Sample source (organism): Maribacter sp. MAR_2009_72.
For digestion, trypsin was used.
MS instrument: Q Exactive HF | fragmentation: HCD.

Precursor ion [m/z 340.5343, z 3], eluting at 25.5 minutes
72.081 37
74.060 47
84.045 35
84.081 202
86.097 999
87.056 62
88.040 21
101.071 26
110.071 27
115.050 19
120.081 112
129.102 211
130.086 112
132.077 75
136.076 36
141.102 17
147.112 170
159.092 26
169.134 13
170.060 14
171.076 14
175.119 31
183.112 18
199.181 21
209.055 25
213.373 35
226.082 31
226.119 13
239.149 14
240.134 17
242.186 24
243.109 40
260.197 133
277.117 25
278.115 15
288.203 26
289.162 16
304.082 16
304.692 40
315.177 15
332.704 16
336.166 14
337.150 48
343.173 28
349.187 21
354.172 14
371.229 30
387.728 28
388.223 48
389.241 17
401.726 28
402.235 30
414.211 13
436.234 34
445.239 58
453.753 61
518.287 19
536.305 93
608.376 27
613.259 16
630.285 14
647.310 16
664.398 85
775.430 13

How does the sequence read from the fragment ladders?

The 3+ precursor at m/z 340.5343 corresponds to a neutral mass of 1018.581 Da.

y series, reading in from the C-terminus, initial value water plus a proton (19.018):
y1 147.112: +128.094 = K
y2 260.197: +113.085 = L/I
y3 389.241: +129.044 = E
y4 536.305: +147.064 = F
y5 664.398: +128.093 = K
From the last y ion up to MH+: 355.19 = an unassigned stretch

Result: (355.19 Da)KFELK, incomplete where a mass is shown. L is written for L/I.

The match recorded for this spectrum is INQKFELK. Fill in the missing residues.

Gap 355.19 -> INQ (355.186)
Peptide mass: 1018.581 Da (calculated).

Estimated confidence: very high, 99%
Peak labels: y1 = 147.112; y1^2+ = 74.060; y2 = 260.197; y3 = 389.241; y4 = 536.305; y5 = 664.398; y5^2+ = 332.704; y7^2+ = 453.753; y1-H2O = 129.102; y1-NH3 = 130.086; y2-H2O = 242.186; y3-H2O = 371.229; y4-H2O = 518.287; y6-NH3 = 775.430; y6-H2O^2+ = 387.728; y6-NH3^2+ = 388.223; y7-NH3^2+ = 445.239; internal NQ = 243.109; internal FE = 277.117; immonium E-H2O = 84.045; immonium K-NH3 = 84.081; immonium L/I = 86.097; immonium N = 87.056; immonium Q = 101.071; immonium F = 120.081